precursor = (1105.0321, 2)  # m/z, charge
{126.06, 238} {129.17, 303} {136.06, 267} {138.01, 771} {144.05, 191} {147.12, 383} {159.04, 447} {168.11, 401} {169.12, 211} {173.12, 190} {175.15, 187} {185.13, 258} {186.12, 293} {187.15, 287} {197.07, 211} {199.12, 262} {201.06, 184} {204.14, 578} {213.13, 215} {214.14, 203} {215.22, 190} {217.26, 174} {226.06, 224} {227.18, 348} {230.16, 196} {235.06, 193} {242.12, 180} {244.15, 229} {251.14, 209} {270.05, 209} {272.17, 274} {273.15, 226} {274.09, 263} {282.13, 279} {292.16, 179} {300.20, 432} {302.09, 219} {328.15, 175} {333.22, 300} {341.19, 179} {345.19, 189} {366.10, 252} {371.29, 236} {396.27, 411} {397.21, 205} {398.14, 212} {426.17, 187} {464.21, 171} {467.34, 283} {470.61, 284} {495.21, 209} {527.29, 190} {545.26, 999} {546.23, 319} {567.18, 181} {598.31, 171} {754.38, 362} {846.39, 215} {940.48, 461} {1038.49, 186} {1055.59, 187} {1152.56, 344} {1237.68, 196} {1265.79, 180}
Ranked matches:
1. GRIS[+79.9663]VGSDADLVIWDPDSVK (confidence 0.70)
2. GRISVGS[+79.9663]DADLVIWDPDSVK (confidence 0.30)
Too few site-determining ions to place the modification firmly.
Protein: Dihydropyrimidinase-related protein 2 (Dpysl2, O08553) | Taxon: Mus musculus
Peak identities, taking the likeliest candidate: 129.17 y1-H2O | 147.12 y1 | 159.04 immonium W | 186.12 a2 | 197.07 b2-NH3 | 333.22 y3 | 396.27 b4-H3PO4 | 495.21 b5-H3PO4 | 527.29 y5-H2O or b11-H3PO4^2+ | 545.26 y5 | 546.23 y5 M+1 | 754.38 b8-H3PO4 | 846.39 y7 | 940.48 b10-H3PO4 | 1038.49 b10 | 1152.56 b12-H3PO4 | 1265.79 b13-H3PO4

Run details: Material from Mus musculus was analysed. Mass spectrometer: Orbitrap Fusion Lumos. Fragment tolerance: 0.5 m/z.